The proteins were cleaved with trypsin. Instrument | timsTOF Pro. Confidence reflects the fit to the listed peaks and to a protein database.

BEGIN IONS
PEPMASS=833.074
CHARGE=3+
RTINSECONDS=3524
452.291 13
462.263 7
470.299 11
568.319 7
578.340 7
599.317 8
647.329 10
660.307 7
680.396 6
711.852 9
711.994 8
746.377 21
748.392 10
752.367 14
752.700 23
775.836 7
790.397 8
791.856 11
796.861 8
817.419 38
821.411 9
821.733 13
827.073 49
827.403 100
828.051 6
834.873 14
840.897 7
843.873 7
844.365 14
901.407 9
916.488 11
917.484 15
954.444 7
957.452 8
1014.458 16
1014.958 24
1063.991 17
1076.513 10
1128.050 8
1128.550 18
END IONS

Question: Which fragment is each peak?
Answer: precursor-17(3+) at 827.40, precursor-18(3+) at 827.07, y7 at 817.42, y17(2+)+i at 1014.96, y19(3+)+i at 752.70, y6 at 746.38, y19(2+)+i at 1128.55, y18(2+) at 1063.99, y17(2+) at 1014.46, y14-18(2+) at 834.87, y19(3+) at 752.37, b4-18 at 452.29, y8 at 916.49, b4 at 470.30, y9 at 1076.51, b11(2+) at 647.33, y5 at 599.32, y19(2+) at 1128.05, y11(2+) at 660.31, y14(2+) at 843.87, b14(2+) at 840.90, y4 at 462.26, b6-18 at 680.40

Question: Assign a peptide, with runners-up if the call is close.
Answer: EIKVDLIHDDDQC[+57.0215]VAFHDISK
Assignment confidence: almost certain